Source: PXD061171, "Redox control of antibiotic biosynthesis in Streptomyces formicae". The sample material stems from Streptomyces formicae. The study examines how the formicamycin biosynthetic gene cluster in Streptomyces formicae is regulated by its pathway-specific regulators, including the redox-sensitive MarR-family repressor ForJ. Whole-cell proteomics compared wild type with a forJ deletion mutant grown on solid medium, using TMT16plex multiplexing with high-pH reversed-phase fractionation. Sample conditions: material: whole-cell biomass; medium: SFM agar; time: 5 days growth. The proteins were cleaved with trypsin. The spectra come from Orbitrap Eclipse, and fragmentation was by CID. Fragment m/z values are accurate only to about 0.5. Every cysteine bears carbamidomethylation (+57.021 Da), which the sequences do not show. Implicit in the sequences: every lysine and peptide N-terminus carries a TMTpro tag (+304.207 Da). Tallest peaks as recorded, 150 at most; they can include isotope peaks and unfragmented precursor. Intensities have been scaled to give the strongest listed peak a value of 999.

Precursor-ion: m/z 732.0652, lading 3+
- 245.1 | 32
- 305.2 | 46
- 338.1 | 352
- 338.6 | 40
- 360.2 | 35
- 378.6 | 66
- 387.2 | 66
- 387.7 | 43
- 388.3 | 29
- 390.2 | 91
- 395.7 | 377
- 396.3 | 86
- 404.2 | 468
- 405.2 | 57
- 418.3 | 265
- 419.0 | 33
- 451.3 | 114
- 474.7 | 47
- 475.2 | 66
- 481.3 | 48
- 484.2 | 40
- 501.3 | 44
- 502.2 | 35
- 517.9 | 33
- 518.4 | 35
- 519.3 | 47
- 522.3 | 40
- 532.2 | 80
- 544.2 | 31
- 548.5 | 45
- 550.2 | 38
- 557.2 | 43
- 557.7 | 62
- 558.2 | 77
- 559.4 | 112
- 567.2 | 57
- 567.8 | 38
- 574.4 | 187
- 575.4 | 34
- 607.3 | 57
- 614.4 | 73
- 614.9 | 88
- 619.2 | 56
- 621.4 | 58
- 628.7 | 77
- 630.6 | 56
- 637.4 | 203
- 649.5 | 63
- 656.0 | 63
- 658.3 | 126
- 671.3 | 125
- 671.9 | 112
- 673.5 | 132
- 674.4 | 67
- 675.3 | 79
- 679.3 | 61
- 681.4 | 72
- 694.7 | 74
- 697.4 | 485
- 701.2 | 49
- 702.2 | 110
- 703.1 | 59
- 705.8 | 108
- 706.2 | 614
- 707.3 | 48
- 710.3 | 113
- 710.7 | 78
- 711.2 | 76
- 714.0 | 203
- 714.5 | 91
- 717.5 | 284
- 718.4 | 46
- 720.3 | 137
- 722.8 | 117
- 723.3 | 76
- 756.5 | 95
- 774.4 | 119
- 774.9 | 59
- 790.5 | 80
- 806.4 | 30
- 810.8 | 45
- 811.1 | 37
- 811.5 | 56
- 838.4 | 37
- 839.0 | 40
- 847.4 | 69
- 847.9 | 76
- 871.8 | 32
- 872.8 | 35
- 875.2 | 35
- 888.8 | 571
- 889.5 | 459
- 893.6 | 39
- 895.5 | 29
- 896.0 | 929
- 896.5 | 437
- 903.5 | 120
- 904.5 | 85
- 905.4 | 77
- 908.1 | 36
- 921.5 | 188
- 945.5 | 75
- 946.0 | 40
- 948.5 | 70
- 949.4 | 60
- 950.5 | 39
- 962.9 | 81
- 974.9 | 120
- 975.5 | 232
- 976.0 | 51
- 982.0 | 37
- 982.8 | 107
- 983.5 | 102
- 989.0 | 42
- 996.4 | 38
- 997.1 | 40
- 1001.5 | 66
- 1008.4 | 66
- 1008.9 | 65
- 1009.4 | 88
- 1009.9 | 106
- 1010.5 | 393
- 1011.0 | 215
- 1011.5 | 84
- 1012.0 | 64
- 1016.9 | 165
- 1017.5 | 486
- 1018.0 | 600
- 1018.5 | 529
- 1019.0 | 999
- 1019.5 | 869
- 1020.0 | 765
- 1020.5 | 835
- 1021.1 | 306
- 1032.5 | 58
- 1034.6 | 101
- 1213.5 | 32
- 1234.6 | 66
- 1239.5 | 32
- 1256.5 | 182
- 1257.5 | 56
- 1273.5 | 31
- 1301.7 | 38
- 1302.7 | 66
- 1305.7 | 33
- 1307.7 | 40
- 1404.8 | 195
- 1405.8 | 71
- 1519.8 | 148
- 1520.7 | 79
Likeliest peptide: IGVVTFPGTLDDRDTQR
Chance of being right: 0.99
Formula: C89[13C]7H157N25[15N]2O31
Error: +1.1 ppm
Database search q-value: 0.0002
Source protein: Phosphoribosylformylglycinamidine synthase subunit PurQ (purQ, A0A291QBR7)
Position in protein: 5-21
Taxon: Streptomyces formicae
Precursor neutral mass: 2193.174 Da
Fragment ions: 896.0 b14++ | 888.8 y16++ | 1018.5 y8 or b7 | 404.2 y3 | 1010.5 b16++ | 395.7 y6++ | 338.1 y5++ | 418.3 b1 | 637.4 y11++ | 1404.8 b11 | 921.5 b6 | 574.4 b3 | 1256.5 y11-NH3 | 1519.8 b12 | 673.5 b4 | 658.3 y5-NH3 | 903.5 b6-H2O | 774.4 b5 | 756.5 b5-H2O | 390.2 a1 | 904.5 b6-H2O isotope | 790.5 y6 | 675.3 y5 | 1520.7 b12 isotope | 1405.8 b11 isotope | 674.4 b4 isotope | 405.2 y3 isotope | 1257.5 y11-NH3 isotope | 519.3 y4 | 575.4 b3 isotope | 1273.5 y11